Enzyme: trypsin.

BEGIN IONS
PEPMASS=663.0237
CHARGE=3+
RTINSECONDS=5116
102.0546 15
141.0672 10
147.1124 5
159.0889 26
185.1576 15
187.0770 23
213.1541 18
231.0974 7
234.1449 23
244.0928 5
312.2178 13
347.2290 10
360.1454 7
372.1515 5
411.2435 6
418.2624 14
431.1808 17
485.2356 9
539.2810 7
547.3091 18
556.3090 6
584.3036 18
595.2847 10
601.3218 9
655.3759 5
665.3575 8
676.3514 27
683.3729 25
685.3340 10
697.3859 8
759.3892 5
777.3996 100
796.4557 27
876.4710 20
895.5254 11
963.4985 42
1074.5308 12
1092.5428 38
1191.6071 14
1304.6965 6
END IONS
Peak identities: 147.1124 -> y1, 234.1449 -> y2, 347.2290 -> y3, 418.2624 -> y4, 547.3091 -> y5, 676.3514 -> y6, 777.3996 -> y7, 876.4710 -> y8, 963.4985 -> y9, 1092.5428 -> y10, 1191.6071 -> y11, 1304.6965 -> y12, 244.0928 -> b3, 372.1515 -> b4, 485.2356 -> b5, 584.3036 -> b6, 683.3729 -> b7, 796.4557 -> b8, 895.5254 -> b9, 759.3892 -> y7-H2O, 1074.5308 -> y10-H2O, 665.3575 -> b7-H2O, 556.3090 -> a6, 655.3759 -> a7, 231.0974 -> internal TE, 431.1808 -> internal TEEA, 102.0546 -> imm(E)
ID: GEGQLVVLVESVTEEAISK [0.99]
Modifications: none
Molecular formula: C86H147N21O32
Precursor mass error: -1.4 ppm
Intensity explained: 75%
Bond coverage: 16 of 18
Precursor neutral mass: 1986.049 Da
Residues the ladder does not order: G1-G3